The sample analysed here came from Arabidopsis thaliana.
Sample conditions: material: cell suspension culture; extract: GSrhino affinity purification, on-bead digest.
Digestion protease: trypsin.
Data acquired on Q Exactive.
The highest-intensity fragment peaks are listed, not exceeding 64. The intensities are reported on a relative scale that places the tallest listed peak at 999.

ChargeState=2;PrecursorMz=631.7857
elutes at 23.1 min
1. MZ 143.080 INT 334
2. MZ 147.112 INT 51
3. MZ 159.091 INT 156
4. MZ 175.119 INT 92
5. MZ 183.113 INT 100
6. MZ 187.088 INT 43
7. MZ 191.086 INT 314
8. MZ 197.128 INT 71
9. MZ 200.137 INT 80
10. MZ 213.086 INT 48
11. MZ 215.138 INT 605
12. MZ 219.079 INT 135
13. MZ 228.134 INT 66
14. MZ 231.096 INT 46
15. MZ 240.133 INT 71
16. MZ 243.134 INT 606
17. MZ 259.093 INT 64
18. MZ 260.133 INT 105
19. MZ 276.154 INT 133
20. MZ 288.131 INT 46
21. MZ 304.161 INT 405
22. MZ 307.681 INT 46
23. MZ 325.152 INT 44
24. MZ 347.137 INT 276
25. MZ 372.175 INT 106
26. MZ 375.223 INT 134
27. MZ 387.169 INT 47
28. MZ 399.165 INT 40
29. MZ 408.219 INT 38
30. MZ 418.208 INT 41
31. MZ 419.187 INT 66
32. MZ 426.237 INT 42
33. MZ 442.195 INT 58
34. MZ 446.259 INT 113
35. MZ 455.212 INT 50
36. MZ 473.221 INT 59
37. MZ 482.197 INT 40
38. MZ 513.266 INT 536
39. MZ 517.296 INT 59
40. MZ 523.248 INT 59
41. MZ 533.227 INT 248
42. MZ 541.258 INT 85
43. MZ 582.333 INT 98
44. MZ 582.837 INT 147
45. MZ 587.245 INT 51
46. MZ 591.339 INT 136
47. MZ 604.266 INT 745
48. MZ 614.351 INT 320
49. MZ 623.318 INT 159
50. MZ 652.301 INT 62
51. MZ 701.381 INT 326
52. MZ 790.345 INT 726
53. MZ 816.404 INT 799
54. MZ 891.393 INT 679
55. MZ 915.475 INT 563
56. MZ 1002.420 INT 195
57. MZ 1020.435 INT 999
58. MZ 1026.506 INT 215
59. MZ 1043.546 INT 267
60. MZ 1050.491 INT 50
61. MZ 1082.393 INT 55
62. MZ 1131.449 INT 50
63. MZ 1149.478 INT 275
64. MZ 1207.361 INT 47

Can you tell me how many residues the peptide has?
Length: 10 residues.

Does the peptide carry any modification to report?
No, nothing to report.

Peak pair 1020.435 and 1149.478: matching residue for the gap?
A gap of 129.043 fits glutamate (E), residue mass 129.043.

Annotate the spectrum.
y1 175.119, y2 304.161, y3 419.187, y4 533.227, y5 604.266, y6 790.345, y7 891.393, y8 1020.435, y9 1149.478, b2 243.134, b3 372.175, b4 473.221, y5-NH3 587.245, y8-H2O 1002.420, b4-H2O 455.212, a2 215.138, internal ET-H2O 213.086, internal ET 231.096, internal EE 259.093, internal TW 288.131, W immonium 159.091

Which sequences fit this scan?
1) LEETWANDER (99%)

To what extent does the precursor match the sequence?
Against the calculated m/z of 631.7860, the error is -0.5 ppm.

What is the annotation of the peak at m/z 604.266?
m/z 604.266 = y5; the last 5 residues (ANDER), charge 1+.

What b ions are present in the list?
b2, b3 and b4.